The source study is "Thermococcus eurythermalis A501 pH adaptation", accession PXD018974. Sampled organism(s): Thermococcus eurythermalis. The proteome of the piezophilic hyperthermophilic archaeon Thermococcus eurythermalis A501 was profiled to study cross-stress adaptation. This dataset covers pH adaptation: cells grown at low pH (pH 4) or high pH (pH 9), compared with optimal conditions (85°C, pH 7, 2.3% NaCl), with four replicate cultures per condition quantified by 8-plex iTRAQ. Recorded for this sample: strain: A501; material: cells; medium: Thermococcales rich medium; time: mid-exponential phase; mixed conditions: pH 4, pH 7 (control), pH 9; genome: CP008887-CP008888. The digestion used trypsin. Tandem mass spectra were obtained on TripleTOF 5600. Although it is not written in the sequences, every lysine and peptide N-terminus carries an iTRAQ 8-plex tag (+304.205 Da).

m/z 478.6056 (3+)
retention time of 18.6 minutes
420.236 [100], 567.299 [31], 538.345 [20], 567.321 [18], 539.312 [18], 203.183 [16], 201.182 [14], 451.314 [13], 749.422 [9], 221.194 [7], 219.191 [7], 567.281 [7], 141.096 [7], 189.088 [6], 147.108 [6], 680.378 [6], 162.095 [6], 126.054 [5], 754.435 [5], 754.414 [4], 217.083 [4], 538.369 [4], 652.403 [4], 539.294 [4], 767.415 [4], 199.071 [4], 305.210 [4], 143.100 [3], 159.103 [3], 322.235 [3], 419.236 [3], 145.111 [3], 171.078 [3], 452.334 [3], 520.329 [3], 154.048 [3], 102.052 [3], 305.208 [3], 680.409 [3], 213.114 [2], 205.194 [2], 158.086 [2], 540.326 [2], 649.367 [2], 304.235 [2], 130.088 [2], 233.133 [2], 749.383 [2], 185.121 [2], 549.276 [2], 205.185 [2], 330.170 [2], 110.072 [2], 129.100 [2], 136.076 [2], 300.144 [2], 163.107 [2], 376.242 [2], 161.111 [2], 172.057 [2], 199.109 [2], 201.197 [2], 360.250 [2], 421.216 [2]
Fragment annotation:
451.31 y1
538.35 y2
754.41 y4
420.24 b1
567.30 b2
680.38 b3
767.42 b4
520.33 y2-H2O
649.37 y3-H2O
539.31 a2
189.09 internal-SE-CO
199.07 internal-SE-H2O
217.08 internal-SE
102.05 E immonium
305.21 tag ion
Match: DFLSESK [99%]
Modifications: only the fixed ones
Formula: C50[13C]14H104N14[15N]2O20
Monoisotopic mass: 1432.8023 Da
Organism: Thermococcus eurythermalis
Measured neutral mass: 1432.795 Da
Residues whose order the peaks leave open: none